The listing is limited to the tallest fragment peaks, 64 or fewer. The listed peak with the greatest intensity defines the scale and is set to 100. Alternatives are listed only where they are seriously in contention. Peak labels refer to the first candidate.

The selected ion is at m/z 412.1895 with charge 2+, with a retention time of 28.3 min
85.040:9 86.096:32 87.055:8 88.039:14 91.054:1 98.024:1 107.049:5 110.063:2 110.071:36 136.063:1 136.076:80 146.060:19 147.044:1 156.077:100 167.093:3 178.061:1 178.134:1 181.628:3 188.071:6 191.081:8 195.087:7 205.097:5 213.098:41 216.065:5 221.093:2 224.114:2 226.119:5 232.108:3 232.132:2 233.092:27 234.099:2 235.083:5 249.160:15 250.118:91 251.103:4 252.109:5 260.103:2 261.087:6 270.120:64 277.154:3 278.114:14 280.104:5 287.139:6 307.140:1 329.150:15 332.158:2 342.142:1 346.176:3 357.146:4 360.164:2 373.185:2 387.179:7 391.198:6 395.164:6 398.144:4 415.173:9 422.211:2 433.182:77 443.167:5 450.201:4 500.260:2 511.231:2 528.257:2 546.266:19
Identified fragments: y1 +H at 156.077, y2 +G at 213.098, y3 +G at 270.120, y4 +Y at 433.182, y5 +I at 546.266, b2 +NY at 278.114, b3 +I at 391.198, y2-H2O at 195.087, y3-H2O at 252.109, y4-H2O at 415.173, b2-H2O at 260.103, b2-NH3 at 261.087, b3-H2O at 373.185, a1 at 87.055, a2 at 250.118, int(YG) at 221.093, int(YI-CO) at 249.160, int(YI) at 277.154, imm L/I at 86.096, imm H at 110.071, imm Y at 136.076
Best hit: NYIYGGH, very strong
Modified residues: none | Precursor error: -1.9 ppm | Intensity explained: 75% | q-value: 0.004 | Peptide ends: one end was not made by the enzyme | Order not fixed by the main ion series: N1-Y2

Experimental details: Organism of origin: Arabidopsis thaliana. Sample conditions: genotype: DCS2 overexpression (YFP tag); treatment: immunoprecipitation bait DCS2 (YFP tag). Proteins were subjected to digestion with trypsin. The instrument in this experiment was Orbitrap Fusion; ions were fragmented by HCD.